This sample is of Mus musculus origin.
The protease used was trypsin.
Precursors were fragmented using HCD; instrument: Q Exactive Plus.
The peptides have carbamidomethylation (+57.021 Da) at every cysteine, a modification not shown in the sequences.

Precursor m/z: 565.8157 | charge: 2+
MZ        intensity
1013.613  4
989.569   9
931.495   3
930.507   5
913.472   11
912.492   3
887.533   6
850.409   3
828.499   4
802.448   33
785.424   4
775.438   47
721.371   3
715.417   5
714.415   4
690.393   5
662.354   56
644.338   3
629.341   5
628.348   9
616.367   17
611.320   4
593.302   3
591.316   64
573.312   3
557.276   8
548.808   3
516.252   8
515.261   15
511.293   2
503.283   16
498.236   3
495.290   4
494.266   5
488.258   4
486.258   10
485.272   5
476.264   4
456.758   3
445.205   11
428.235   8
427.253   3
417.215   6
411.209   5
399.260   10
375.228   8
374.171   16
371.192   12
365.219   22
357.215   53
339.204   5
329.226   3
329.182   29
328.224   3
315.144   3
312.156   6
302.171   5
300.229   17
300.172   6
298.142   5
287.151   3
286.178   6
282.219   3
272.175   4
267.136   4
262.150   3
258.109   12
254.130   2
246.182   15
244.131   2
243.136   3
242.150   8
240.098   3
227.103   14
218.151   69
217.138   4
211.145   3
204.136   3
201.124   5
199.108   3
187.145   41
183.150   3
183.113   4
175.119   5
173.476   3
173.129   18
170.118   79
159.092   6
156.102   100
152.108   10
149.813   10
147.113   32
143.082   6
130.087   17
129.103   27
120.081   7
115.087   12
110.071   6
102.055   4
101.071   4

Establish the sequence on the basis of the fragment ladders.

Neutral mass 1129.617 Da (precursor m/z 565.8157, 2+).

Reading the y ions from the C-terminus, with water plus a proton (19.018) as the start:
y1 147.113: +128.095 = K
y2 246.182: +99.069 = V
y3 375.228: +129.046 = E
y4 503.283: +128.055 = Q
y5 616.367: +113.084 = L/I
y6 802.448: +186.081 = W
y7 930.507: +128.059 = Q
Delta mass, final y ion to intact peptide (MH+): 200.12 = a gap (could be L/I + S, or T + V, in either order)

b-ion series, N-terminus onward, starting at 1.007 (a proton):
b ion 329.182: +328.175 = a gap that this step does not resolve
b ion 515.261: +186.079 = W
b ion 628.348: +113.087 = L/I

These steps get as far as [200.12]QWLQEVK, leaving the gaps open. Each L may be isoleucine.

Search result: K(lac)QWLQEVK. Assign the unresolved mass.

K(lac) weighs 200.116, for the gap of 200.12.
Whole peptide: calculated 1129.613 Da, measured 1129.617.

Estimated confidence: good
Fragment ions:
357.215 → y3-18
802.448 → y6
147.113 → y1
329.182 → b2
129.103 → y1-18
173.129 → a1
616.367 → y5
130.087 → y1-17
503.283 → y4
246.182 → y2
515.261 → b3
371.192 → internal-LQE
913.472 → y7-17
486.258 → y4-17
628.348 → b4
557.276 → internal-WLQE
375.228 → y3
312.156 → b2-17
300.172 → y5-17^2
159.092 → Imm-W
930.507 → y7
485.272 → y4-18
785.424 → y6-17
101.071 → Imm-Q
102.055 → Imm-E
611.320 → b4-17
498.236 → b3-17
912.492 → y7-18